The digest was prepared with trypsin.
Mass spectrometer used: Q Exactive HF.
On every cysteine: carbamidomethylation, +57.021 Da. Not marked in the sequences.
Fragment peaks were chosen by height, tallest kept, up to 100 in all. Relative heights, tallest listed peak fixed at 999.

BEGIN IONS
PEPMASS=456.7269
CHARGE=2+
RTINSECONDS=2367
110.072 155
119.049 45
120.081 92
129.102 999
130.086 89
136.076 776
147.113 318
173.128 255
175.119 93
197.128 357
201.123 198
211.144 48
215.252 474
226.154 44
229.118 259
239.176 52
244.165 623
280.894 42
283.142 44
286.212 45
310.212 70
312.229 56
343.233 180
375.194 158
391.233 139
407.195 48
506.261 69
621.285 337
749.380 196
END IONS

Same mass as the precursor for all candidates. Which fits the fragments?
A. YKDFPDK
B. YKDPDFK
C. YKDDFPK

Best fit: C

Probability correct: 99%
Annotation: y1-H2O at 129.102 | Y immonium at 136.076 | y2 at 244.165 | y5 at 621.285 | y1 at 147.113 | y6 at 749.380 | y6++ at 375.194 | y3 at 391.233 | F immonium at 120.081 | y1-NH3 at 130.086 | y4 at 506.261 | b3 at 407.195 | y2-H2O at 226.154